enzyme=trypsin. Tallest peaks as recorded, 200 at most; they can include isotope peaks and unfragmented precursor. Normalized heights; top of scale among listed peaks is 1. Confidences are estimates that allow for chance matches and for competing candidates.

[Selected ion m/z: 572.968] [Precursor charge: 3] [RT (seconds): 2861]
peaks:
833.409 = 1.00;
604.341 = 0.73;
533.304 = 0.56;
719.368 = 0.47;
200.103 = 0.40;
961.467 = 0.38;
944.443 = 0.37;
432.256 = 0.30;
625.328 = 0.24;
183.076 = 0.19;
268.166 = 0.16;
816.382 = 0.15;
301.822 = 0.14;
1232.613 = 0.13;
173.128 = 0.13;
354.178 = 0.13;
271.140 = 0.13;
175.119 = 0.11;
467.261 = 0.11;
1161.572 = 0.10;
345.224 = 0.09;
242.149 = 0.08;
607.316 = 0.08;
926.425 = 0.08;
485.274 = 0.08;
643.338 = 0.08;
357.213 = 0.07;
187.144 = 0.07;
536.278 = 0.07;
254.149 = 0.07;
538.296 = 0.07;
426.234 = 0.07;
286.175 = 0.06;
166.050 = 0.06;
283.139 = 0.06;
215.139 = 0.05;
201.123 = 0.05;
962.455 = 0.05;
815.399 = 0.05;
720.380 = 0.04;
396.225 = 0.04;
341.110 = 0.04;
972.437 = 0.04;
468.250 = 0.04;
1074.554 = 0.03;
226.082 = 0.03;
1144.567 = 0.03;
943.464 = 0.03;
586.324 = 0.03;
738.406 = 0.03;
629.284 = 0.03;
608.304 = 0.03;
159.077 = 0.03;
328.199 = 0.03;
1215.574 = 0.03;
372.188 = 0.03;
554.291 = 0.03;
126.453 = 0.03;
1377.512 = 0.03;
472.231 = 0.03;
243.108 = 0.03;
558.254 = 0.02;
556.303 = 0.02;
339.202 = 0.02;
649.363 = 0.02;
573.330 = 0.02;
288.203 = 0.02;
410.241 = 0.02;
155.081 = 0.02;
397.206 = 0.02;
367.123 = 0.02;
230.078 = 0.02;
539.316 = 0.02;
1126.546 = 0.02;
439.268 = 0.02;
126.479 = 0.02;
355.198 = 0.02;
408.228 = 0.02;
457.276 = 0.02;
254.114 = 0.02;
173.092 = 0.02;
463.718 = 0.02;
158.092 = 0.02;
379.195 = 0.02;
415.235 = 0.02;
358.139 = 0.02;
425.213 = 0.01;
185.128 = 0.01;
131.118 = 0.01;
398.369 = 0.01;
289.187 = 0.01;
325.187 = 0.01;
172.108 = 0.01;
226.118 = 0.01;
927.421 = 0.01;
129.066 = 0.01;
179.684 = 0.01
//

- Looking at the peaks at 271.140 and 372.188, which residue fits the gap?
  The separation is 101.048, consistent with threonine (T) at residue mass 101.048.

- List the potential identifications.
  AQATIASLQNDATSGLR
Match confidence: 0.99
Competing matches: nothing close

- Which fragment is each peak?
  int(AT-H2O)	155.08
y1-NH3	158.09
int(AS)	159.08
a2	172.11
int(AT)	173.09
int(SL-CO)	173.13
y1	175.12
b2-NH3	183.08
int(IA)	185.13
int(TI-CO)	187.14
b2	200.10
int(SL)	201.12
int(TI)	215.14
int(ND)	230.08
int(LQ)	242.15
int(QN)	243.11
b3-NH3	254.11
int(ATI-H2O)	268.17
b3	271.14
int(ATI)	286.18
y2	288.20
y3-NH3	328.20
y3	345.22
b4-H2O	354.18
int(ATIA)	357.21
b4	372.19
y4	432.26
a5	457.28
b5-H2O	467.26
y9-H2O^2	472.23
b5	485.27
y5	533.30
b6-H2O	538.30
b6	556.30
y6-H2O	586.32
y6	604.34
y12-NH3^2	608.30
b7-H2O	625.33
b7	643.34
y7	719.37
y8-H2O	815.40
y8-NH3	816.38
y8	833.41
y9-H2O	943.46
y9-NH3	944.44
y9	961.47
y10	1074.55
y11-NH3	1144.57
y12	1232.61